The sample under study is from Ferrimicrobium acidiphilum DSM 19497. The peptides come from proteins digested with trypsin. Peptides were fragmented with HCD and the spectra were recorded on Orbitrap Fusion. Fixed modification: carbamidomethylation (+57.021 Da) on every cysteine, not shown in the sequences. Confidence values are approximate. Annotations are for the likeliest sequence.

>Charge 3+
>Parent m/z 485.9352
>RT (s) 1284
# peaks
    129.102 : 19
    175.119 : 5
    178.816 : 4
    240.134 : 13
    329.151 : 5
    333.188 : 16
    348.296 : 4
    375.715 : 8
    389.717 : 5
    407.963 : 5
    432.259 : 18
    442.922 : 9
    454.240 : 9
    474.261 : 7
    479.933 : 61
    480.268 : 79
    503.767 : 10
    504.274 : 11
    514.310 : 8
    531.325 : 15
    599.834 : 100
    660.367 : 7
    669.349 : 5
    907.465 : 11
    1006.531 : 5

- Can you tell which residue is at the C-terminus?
  Arginine [R].

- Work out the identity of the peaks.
  y1 = 175.119, y3 = 333.188, y4 = 432.259, y5 = 531.325, y6 = 660.367, y11^2 = 599.834, y12^3 = 442.922, b2-H2O = 240.134, b7-H2O^2 = 389.717, b8-H2O = 907.465, b8-H2O^2 = 454.240, b9-H2O = 1006.531, b9-H2O^2 = 503.767, prec-H2O^3 = 479.933, prec-H2O^3 13C = 480.268, b9-H2O^2 13C = 504.274

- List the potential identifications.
  EKGDRPLEVVASR (confidence 99%)